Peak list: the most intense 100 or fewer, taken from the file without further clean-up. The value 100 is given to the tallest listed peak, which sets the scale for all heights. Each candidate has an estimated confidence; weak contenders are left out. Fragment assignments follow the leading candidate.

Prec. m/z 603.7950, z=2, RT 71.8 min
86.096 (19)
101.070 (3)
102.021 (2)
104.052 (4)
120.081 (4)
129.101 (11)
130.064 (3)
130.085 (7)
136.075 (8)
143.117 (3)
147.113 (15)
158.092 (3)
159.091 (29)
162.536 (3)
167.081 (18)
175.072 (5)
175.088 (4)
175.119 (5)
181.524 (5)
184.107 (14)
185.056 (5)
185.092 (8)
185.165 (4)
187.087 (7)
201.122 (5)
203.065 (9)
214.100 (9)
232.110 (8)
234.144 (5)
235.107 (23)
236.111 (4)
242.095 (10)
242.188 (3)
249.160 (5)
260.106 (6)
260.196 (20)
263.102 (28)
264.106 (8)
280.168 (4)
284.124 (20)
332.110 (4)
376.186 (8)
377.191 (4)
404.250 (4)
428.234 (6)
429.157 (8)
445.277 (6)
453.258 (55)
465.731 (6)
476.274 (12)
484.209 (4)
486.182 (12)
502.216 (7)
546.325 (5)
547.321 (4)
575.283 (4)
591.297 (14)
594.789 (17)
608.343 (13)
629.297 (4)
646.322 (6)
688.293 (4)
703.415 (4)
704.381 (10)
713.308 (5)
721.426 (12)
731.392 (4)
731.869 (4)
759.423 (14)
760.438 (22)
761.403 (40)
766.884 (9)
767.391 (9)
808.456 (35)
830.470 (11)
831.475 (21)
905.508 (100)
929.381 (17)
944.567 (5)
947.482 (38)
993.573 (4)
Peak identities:
  147.11 y1+
  260.20 y2+
  476.27 y4+
  591.30 y5+
  704.38 y6+
  761.40 y7+
  947.48 y8+
  260.11 b2+
  129.10 y1-H2O+
  130.09 y1-NH3+
  242.19 y2-H2O+
  465.73 y8-NH3++
  242.10 b2-H2O+
  429.16 b3-NH3+
  486.18 b4-NH3+
  713.31 b6-H2O+
  929.38 b8-H2O+
  101.07 a1+
  232.11 a2+
  594.79 precursor-H2O++
  332.11 internal-DTD
  86.10 imm L/I
  104.05 imm M
  159.09 imm W
Candidate sequences:
1. QMWGLDTDIK [99%]
Modifications: none | Elemental formula: C53H83N13O17S | Monoisotopic mass: 1205.5751 Da | Precursor error: +0.3 ppm | Explained intensity: 34% | Backbone bonds with an ion: 7 of 9 | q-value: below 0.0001 | Protein: Transmembrane protein (TGME49_225150, S8EXB9) | Location: 514-523 | Taxon: Toxoplasma gondii | Neutral mass: 1205.575 Da | Order not shown by the fragments: Q1-M2, T7-D8

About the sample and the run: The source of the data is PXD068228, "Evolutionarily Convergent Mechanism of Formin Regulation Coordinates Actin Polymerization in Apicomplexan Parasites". Organism: Toxoplasma gondii ME49. Sample conditions: strain: ME49; extract: in-gel tryptic digest. The enzyme used for digestion was trypsin. The measurements were made on Orbitrap Eclipse.